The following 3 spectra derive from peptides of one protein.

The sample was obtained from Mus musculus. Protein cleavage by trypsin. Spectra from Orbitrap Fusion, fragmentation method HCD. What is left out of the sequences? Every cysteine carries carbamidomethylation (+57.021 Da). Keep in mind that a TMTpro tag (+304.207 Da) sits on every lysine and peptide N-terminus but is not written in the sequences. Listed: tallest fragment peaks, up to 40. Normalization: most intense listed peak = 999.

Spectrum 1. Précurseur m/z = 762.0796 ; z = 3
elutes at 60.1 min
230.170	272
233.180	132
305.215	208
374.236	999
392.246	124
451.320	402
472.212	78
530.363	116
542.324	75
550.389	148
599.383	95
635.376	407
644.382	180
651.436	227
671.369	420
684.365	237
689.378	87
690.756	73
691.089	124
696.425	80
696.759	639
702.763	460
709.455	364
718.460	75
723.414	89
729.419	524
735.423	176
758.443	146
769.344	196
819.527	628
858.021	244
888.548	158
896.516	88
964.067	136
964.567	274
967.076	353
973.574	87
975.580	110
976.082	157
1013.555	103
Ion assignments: 305.215 -> intact tag, 451.320 -> y(1), 472.212 -> b(1), 530.363 -> internal PK, 542.324 -> b(3)-H3PO4, 550.389 -> y(2), 651.436 -> y(3), 671.369 -> b(4)-H3PO4, 684.365 -> b(7)-H3PO4^2, 709.455 -> y(8)-H3PO4^2, 729.419 -> prec-H3PO4^3, 758.443 -> y(8)^2, 769.344 -> b(4), 819.527 -> y(5), 858.021 -> y(11)-H3PO4^2, 888.548 -> y(6)-H3PO4
ID: S[Phospho]PAEPKS[Phospho]PATVK 0.99

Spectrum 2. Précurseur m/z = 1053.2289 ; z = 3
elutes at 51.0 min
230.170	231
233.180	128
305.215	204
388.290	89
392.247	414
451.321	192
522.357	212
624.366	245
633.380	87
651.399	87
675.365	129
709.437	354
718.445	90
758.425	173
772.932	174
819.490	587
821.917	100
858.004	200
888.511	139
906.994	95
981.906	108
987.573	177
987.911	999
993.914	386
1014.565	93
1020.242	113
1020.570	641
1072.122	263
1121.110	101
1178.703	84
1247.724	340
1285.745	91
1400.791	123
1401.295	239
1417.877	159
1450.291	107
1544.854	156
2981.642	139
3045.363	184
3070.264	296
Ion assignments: 305.215 -> intact tag, 392.247 -> b(1), 451.321 -> y(1), 522.357 -> y(2), 624.366 -> b(7)-H3PO4^2, 651.399 -> y(3), 675.365 -> b(4), 709.437 -> y(8)-H3PO4^2, 758.425 -> y(8)^2, 772.932 -> b(10)-H3PO4^2, 819.490 -> y(5), 821.917 -> b(10)^2, 858.004 -> y(11)-H3PO4^2, 888.511 -> y(6)-H3PO4, 906.994 -> y(11)^2, 1020.570 -> prec-H3PO4^3, 1121.110 -> b(13)-H3PO4^2, 1178.703 -> b(6), 1247.724 -> b(7)-H3PO4, 1400.791 -> y(7)-H2O, 1417.877 -> y(8)-H3PO4, 1544.854 -> b(10)-H3PO4
ID: SPGEAKS[Phospho]PAEPKS[Phospho]PAEAK 0.99

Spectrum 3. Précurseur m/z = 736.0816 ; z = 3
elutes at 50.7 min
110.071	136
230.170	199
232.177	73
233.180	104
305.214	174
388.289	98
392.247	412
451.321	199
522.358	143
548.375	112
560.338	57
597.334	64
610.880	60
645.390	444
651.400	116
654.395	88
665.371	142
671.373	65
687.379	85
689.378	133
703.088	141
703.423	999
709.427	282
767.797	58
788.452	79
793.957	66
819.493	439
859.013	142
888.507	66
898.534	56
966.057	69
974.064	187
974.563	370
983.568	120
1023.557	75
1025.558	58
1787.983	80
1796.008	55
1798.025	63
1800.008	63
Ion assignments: 305.214 -> intact tag, 392.247 -> b(1), 451.321 -> y(1), 522.358 -> y(2), 560.338 -> b(3), 610.880 -> b(6)^2, 645.390 -> b(7)-H3PO4^2, 651.400 -> y(3), 671.373 -> b(4)-H2O, 689.378 -> b(4), 703.423 -> prec-H3PO4^3, 788.452 -> b(5), 793.957 -> b(10)-H3PO4^2, 819.493 -> y(5), 859.013 -> y(11)-H3PO4^2, 888.507 -> y(6)-H3PO4
ID: SPAEVKS[Phospho]PAEAK 0.99

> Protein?
Neurofilament heavy polypeptide (Nefh, P19246).

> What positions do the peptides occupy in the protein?
SPAEPKSPATVK (577-588), SPGEAKSPAEPKSPAEAK (679-696), SPAEVKSPAEAK (697-708).

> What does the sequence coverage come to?
The sequence coverage is 42 of 1090 residues, equal to 4%.